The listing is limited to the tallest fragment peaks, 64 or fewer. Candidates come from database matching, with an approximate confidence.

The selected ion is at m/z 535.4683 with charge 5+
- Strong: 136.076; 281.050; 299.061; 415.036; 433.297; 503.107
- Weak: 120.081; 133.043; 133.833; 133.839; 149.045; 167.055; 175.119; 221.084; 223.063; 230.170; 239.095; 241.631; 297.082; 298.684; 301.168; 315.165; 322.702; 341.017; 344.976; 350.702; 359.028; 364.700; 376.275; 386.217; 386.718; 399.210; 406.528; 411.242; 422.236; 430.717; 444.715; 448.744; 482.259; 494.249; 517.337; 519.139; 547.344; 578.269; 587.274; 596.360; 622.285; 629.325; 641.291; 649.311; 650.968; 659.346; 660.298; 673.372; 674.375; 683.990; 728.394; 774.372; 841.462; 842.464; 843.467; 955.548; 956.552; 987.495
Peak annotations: 376.275 y1, 433.297 y2, 596.360 y3, 298.684 y3++, 482.259 b2, 241.631 b2++, 629.325 b3, 315.165 b3++, 728.394 b4, 364.700 b4++, 444.715 b5++, 987.495 b6, 494.249 b6++, 120.081 imm(F), 133.043 imm(C(cam)), 136.076 imm(Y), 230.170 whole tag
Top candidate: [TMT6plex]-HDFVC[Carbamidomethyl]VIEGGLPTGDGGVYGK[TMT6plex], carrying a calcium ion in place of two protons (+37.947 Da) at an undetermined site 0.40; something else 0.60

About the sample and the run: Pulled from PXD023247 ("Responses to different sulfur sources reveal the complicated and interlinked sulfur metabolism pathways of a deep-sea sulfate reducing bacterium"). The sample derives from Oceanidesulfovibrio marinus. Conditions of this sample: run type: fraction series; strain: CS1; material: cells. The sample was digested using trypsin. The spectra come from Q Exactive Plus, and fragmentation was by HCD.